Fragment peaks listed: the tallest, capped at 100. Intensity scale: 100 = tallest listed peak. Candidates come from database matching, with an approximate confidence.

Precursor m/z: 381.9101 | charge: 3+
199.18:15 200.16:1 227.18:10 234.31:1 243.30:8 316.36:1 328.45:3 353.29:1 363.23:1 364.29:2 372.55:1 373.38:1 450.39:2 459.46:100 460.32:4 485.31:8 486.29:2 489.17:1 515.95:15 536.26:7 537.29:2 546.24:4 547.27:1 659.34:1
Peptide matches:
1. LLFDGIPLKK (99%)
PTMs: none | Elemental formula: C56H94N12O13 | Calculated mass: 1142.7063 Da | Precursor mass error: +1.9 ppm | Bonds covered: 5 of 9 | Observed mass: 1142.708 Da | Residues whose order the peaks leave open: F3-D4, P7-K10
Fragment annotation: 199.18 a2, 227.18 b2, 243.30 y4²⁺, 328.45 y6²⁺, 450.39 y8-H2O²⁺, 459.46 y8²⁺, 485.31 y4, 486.29 y4 13C, 515.95 y9²⁺, 546.24 b5, 547.27 b5 13C, 659.34 b6

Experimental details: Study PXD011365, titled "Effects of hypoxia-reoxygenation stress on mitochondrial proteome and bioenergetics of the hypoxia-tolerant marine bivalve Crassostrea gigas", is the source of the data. The sample comes from Magallana gigas. Sample details: material: gill mitochondria; extract: phosphoprotein-enriched mitochondrial proteins. The proteins underwent trypsin digestion. Expect fragment mass errors of up to 0.5 m/z.